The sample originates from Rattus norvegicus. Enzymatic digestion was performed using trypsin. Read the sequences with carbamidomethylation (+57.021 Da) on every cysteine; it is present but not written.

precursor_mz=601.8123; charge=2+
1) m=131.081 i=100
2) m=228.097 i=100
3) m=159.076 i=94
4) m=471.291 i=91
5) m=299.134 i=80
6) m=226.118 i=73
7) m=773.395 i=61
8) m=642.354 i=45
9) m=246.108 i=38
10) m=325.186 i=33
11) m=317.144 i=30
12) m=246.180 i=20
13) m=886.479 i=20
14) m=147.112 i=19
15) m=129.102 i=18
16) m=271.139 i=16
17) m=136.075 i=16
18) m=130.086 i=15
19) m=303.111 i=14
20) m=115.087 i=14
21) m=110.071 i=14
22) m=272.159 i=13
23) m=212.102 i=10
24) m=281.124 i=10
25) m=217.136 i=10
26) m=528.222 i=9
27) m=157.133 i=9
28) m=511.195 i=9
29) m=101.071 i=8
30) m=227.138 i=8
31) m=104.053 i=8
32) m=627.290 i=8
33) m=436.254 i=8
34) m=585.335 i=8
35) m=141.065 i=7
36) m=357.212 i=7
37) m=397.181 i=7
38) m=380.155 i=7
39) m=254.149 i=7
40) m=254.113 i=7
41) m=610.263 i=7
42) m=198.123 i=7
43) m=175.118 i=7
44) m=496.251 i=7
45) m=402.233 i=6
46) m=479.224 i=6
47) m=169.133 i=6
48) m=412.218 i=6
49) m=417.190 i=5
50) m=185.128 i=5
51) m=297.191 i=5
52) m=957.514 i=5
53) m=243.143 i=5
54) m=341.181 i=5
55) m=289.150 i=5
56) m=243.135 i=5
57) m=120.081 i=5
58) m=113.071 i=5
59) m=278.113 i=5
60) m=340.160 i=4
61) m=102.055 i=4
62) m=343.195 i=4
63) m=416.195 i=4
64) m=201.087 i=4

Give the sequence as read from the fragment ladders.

Taking the precursor at m/z 601.8123 with its charge of 2+, we get a neutral mass of 1201.610 Da.

y ions in order from the C-terminus, measured from water plus a proton (19.018):
y1 147.112: +128.094 = K
y2 246.180: +99.068 = V
y4 471.291: +225.111 = a gap consistent with P + Q
y5 585.335: +114.044 = N
y6 642.354: +57.019 = G
y7 773.395: +131.041 = M
y8 886.479: +113.084 = L/I
y9 957.514: +71.035 = A
End of the y ladder to MH+: 245.10 = a gap consistent with M + N

b ions: N-terminus first, starting mass one proton (1.007):
b2 159.076: +158.069 = a gap consistent with A + S, or G + T
b3 246.108: +87.032 = S
b4 317.144: +71.036 = A

From these steps alone: <gap 158.069>SALMGN<gap 225.111>VK. Leu and Ile weigh the same, so both are written L.

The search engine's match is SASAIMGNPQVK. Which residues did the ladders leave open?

158.069: SA, 158.069 by calculation
225.111: PQ, 225.111 by calculation
Its calculated mass is 1201.613 Da, and the precursor gives 1201.610.

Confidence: very strong
Ion assignments: immonium Q 101.071; immonium M 104.053; y1-H2O 129.102; y1-NH3 130.086; a2 131.081; b2-H2O 141.065; y1 147.112; internal AI-CO 157.133; b2 159.076; internal AI 185.128; internal PQ-CO 198.123; internal NP 212.102; internal PQ 226.118; b3-H2O 228.097; b3 246.108; y2 246.180; internal SAI-H2O 254.149; internal SAI 272.159; a4 289.150; b4-H2O 299.134; internal MGN 303.111; b4 317.144; internal PQV 325.186; internal NPQ 340.160; internal ASAI 343.195; y3-NH3 357.212; internal GNPQ 397.181; b5-H2O 412.218; internal IMGN 416.195; y4 471.291; y5 585.335; y6 642.354; y7 773.395; y8 886.479; y9 957.514